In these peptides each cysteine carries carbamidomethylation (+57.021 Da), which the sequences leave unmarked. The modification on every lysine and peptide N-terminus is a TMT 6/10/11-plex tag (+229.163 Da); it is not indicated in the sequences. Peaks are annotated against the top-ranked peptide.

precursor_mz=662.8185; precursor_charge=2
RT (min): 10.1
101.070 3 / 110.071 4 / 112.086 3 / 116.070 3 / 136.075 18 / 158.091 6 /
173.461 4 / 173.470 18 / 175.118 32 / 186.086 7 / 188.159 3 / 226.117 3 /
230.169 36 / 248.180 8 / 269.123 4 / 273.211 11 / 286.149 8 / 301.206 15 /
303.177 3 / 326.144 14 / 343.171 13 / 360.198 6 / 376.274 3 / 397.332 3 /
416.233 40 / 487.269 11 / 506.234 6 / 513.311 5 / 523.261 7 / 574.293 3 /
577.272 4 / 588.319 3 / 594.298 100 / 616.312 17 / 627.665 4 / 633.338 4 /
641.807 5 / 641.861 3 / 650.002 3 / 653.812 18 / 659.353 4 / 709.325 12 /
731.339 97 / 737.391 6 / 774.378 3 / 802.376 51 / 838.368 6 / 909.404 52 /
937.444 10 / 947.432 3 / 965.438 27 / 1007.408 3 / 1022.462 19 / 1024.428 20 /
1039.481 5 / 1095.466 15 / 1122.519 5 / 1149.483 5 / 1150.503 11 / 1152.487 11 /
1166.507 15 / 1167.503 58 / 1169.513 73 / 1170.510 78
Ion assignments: 101.07 immonium Q, 112.09 immonium R-NH3, 136.08 immonium Y, 158.09 y1-NH3, 175.12 y1, 186.09 int GQ, 230.17 whole tag, 273.21 a1, 286.15 y2-NH3, 301.21 b1, 303.18 y2, 343.17 y3-NH3, 360.20 y3, 416.23 b2, 487.27 b3, 506.23 y4-NH3, 523.26 y4, 577.27 y5-NH3, 588.32 a4, 594.30 y5, 616.31 b4, 653.81 prec-H2O++, 709.33 y6, 731.34 b5, 774.38 a6, 802.38 b6, 838.37 y7, 909.40 y8, 937.44 a7, 947.43 b7-H2O, 965.44 b7, 1007.41 y9-NH3, 1022.46 b8, 1024.43 y9
Suggested sequence: ADAEDAYGQR, 99%
Modified residues: only the fixed ones | Elemental formula: C52[13C]4H86N15[15N]O21 | Explained intensity: 64% | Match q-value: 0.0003 | Protein: Putative rho-GTPase-activating protein (CTHT_0029220, G0S834) | Organism: Chaetomium thermophilum | Order taken from the database: none

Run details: The analysed material came from Thermochaetoides thermophila. The study asks how the thermophilic fungus Chaetomium thermophilum adapts to high temperature. Mycelia grown for 3 days at the minimum, optimum and maximum growth temperatures (30, 50 and 55 °C) were compared by TMT-labelled quantitative proteomics and HILIC-enriched N-glycoproteomics. Conditions of this sample: strain: CGMCC 3.17990; material: mycelium; medium: CCM medium; time: 3 days growth; temperature: 30, 50 and 55 °C mixed in one TMT set; fraction: 8. The protease here was trypsin. Which instrument and fragmentation? Q Exactive Plus and HCD.